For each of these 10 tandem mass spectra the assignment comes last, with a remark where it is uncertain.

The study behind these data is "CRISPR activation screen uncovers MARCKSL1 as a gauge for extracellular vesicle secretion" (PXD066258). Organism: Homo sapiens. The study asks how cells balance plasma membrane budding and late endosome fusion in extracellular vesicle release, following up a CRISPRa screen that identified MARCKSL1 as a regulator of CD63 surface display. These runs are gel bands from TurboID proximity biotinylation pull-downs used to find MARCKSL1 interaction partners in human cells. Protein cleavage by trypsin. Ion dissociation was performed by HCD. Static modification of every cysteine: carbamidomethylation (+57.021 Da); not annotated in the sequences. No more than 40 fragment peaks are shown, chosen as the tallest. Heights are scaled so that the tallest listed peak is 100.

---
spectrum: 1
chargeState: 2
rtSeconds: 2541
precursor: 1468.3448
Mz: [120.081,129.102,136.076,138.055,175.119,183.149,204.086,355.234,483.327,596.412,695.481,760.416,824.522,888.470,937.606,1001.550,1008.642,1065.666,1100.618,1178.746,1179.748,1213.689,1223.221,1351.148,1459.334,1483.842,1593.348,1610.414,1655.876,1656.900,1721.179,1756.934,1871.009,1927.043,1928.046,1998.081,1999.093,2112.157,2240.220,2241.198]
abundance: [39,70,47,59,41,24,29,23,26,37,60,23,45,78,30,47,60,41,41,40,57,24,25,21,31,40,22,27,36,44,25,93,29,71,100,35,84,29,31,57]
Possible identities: none found
Observed mass: 2934.675 Da

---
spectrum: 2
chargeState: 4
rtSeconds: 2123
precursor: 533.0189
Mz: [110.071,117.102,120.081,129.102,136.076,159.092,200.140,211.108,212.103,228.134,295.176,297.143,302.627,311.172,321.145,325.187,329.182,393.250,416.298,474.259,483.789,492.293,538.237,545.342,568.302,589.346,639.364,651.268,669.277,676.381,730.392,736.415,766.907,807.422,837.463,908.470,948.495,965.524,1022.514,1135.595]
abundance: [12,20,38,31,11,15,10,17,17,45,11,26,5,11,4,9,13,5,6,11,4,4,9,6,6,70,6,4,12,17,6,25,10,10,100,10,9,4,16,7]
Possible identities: no confident match
Observed mass: 2128.046 Da

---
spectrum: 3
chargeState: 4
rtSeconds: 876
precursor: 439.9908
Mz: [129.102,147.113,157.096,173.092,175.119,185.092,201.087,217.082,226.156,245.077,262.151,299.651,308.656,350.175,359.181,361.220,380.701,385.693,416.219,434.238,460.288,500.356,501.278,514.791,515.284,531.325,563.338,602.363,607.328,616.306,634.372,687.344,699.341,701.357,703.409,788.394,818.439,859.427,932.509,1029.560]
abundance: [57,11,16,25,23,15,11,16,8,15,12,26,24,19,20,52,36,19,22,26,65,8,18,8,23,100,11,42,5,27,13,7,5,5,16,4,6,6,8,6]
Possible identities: no peptide assigned
Observed mass: 1755.934 Da

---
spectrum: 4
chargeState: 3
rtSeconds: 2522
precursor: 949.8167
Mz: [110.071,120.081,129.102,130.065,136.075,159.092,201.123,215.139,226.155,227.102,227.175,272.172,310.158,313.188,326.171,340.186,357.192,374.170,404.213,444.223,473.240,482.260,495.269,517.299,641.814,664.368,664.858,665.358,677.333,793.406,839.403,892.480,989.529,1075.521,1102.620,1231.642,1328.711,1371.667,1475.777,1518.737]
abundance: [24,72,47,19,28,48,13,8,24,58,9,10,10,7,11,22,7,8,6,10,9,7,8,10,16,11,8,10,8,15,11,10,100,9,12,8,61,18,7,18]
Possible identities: not identified
Observed mass: 2846.428 Da

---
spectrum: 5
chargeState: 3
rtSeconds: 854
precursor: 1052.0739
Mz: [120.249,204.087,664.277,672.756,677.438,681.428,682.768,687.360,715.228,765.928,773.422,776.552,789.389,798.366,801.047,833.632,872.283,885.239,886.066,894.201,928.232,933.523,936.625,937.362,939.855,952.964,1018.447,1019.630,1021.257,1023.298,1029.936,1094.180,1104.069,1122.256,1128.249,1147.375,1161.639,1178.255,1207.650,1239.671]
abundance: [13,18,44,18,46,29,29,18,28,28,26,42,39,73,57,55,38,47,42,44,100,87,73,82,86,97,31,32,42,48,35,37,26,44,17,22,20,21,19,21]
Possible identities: unknown
Observed mass: 3153.200 Da

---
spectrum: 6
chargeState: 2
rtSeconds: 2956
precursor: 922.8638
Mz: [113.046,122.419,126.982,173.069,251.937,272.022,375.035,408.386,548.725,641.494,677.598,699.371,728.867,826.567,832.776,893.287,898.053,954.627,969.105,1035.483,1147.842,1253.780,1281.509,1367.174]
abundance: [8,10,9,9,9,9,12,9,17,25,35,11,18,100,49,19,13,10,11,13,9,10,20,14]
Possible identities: unassigned
Observed mass: 1843.713 Da

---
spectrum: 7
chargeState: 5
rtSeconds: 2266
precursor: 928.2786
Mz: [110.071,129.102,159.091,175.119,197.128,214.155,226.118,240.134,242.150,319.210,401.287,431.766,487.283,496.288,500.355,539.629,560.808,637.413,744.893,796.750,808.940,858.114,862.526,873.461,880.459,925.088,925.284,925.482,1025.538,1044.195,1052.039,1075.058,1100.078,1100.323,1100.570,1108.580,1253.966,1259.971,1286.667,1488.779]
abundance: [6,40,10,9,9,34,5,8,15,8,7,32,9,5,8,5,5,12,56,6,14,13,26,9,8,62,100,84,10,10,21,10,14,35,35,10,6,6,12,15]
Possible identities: no reliable match
Observed mass: 4636.357 Da

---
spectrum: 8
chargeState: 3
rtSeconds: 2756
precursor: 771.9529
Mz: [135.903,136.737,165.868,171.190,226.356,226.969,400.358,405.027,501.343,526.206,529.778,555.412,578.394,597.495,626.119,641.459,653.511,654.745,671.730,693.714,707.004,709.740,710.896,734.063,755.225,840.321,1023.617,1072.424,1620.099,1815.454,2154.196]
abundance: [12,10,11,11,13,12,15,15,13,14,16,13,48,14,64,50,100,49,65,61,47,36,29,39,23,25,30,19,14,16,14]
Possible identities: unassigned
Observed mass: 2312.837 Da

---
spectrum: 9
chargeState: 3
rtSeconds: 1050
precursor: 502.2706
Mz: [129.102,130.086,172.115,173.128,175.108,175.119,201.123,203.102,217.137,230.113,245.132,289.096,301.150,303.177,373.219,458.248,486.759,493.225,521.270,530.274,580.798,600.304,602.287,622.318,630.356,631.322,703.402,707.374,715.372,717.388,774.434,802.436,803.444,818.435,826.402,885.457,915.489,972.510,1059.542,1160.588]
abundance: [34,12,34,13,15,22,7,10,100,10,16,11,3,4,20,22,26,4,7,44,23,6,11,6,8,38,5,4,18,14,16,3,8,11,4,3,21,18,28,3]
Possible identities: no reliable match
Observed mass: 1503.790 Da

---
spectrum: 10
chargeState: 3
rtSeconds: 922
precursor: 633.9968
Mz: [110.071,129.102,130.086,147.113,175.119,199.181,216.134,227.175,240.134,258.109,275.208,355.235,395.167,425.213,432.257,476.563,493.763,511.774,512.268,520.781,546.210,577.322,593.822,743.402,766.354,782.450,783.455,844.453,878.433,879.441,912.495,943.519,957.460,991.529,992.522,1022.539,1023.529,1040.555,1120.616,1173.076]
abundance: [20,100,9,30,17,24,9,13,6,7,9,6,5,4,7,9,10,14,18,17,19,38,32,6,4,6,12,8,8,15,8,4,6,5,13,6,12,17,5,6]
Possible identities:
1. KSAVEAQNEVTENPKQK [90%]
Bond coverage: 5 of 16
Taxon: Homo sapiens
Observed mass: 1898.969 Da
Order not fixed by the main ion series: K1-S2, A3-E9, E12-Q16
Fragment matches: 129.102 = y1-H2O+, 130.086 = y1-NH3+, 147.113 = y1+, 216.134 = b2+, 743.402 = y6+, 844.453 = y7+, 943.519 = y8+, 957.460 = b9+